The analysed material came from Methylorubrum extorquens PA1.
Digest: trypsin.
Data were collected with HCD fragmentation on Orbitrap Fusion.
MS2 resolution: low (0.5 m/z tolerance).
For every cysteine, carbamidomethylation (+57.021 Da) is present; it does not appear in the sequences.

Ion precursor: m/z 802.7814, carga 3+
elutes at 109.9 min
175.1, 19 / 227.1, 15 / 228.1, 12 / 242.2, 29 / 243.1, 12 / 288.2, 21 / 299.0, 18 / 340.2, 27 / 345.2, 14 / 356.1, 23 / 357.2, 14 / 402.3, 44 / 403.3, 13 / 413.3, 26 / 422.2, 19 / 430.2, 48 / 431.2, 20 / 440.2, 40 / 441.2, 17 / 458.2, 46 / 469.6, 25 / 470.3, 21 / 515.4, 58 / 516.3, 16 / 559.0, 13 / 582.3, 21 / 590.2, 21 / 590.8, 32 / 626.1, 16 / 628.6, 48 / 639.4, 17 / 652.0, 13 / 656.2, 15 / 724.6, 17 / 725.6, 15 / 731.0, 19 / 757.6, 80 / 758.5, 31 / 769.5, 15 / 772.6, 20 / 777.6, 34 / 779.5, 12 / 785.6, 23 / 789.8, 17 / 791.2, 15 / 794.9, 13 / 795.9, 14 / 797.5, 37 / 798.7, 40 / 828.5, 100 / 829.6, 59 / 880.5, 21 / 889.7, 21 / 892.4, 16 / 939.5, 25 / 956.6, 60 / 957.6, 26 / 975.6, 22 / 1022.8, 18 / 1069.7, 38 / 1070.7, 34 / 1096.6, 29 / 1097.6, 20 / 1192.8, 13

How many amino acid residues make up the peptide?
Length: 22 residues.

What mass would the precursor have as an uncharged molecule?
2405.322 Da, which is the difference m/z − 1.00728 multiplied by 3.

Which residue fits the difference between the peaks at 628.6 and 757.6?
The match is glutamate (E): gap 129.0, residue mass 129.0.

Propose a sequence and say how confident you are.
TGEGLPELLEGLQLQAEILNLR
Match confidence: 99%

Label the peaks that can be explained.
mz,ion
175.1,y1
288.2,b3 or y2
345.2,b4
402.3,y3
403.3,y3 isotope
458.2,b5
515.4,y4
516.3,y4 isotope
628.6,y5
656.2,y11++
757.6,y6
758.5,y6 isotope
769.5,a8
779.5,b8-H2O
828.5,y7
829.6,y7 isotope
892.4,b9-H2O
939.5,y8-NH3
956.6,y8
957.6,y8 isotope
1022.8,y18-H2O++
1069.7,y9
1096.6,b11
1097.6,b11 isotope

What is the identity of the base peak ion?
The signal at m/z 828.5 is annotated y7: the last 7 residues (AEILNLR), charge 1+.

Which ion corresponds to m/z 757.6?
At m/z 757.6 the ion is y6, which denotes the last 6 residues (EILNLR), charge 1+.